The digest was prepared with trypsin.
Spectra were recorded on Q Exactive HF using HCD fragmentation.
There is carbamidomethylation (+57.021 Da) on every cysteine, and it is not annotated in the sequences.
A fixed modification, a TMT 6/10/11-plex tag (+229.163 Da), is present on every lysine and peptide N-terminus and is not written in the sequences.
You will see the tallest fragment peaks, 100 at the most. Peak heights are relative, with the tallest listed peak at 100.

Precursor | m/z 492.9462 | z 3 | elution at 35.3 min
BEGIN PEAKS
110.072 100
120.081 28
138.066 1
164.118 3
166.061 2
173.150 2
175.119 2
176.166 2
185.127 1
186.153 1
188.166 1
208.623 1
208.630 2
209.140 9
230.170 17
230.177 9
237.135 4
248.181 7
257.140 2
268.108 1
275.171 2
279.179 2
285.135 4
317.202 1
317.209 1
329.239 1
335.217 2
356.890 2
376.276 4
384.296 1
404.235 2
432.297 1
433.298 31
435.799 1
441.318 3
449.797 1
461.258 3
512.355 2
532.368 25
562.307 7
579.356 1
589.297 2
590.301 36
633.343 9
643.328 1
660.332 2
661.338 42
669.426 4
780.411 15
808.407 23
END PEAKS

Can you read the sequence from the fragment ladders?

The 3+ precursor at m/z 492.9462 corresponds to a neutral mass of 1475.817 Da.

y ladder as read from the C-terminus, with water plus a proton (19.018) as the base:
y1 376.276: +357.258 = K(+229.16)
y2 433.298: +57.022 = G
y3 532.368: +99.070 = V
y4 669.426: +137.058 = H
The last y ion falls 807.40 short of MH+, which corresponds to a gap (residues unknown)

b ions, from the N-terminus, starting at a proton (1.007):
b1 317.202: +316.195 = S with the terminal +229.16
b2 404.235: +87.033 = S
b3 461.258: +57.023 = G
b4 590.301: +129.043 = E
b5 661.338: +71.037 = A
b6 808.407: +147.069 = F

Matched peptide: SSGEAFHVGK. Calculated mass: 1475.814 Da.

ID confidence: 0.99
Assigned peaks:
y1: 376.28
y2: 433.30
y3: 532.37
y4: 669.43
y4++: 335.22
b1: 317.20
b2: 404.24
b3: 461.26
b4: 590.30
b5: 661.34
b6: 808.41
b5-H2O: 643.33
a4: 562.31
a5: 633.34
a6: 780.41
internal-HV-CO: 209.14
internal-HV: 237.14
internal-FH-CO: 257.14
internal-FH: 285.14
immonium H: 110.07
immonium F: 120.08
cleaved tag: 230.17